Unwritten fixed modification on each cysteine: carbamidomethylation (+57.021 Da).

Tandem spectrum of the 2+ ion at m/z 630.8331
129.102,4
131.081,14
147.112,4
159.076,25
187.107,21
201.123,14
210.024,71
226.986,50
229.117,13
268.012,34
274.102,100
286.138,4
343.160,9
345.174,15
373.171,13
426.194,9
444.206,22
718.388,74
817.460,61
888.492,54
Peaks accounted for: 147.112: y1+ +K; 718.388: y7+; 817.460: y8+ +V; 888.492: y9+ +A; 159.076: b2+ +SA; 274.102: b3+ +D; 373.171: b4+ +V; 444.206: b5+ +A; 129.102: y1-H2O+; 426.194: b5-H2O+; 131.081: a2+; 345.174: a4+; 286.138: internal ADV
Best candidate: SADVAVGGVQVMK [0.99]
Molecular formula: C53H93N15O18S
Calculated mass: 1259.6544 Da
Backbone bonds with an ion: 6 of 12
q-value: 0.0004
Order not shown by the fragments: S1-A2, G7-M12

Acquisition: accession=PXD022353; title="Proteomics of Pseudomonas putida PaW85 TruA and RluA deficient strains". The analysed material came from Pseudomonas putida KT2440. The sample: strain: PaW85 (KT2440 isogenic); material: whole cells; genotype: truA deletion; medium: M9 glucose + casamino acids; time: mid-log phase. Protease: trypsin. Tandem mass spectra were obtained on LTQ Orbitrap XL.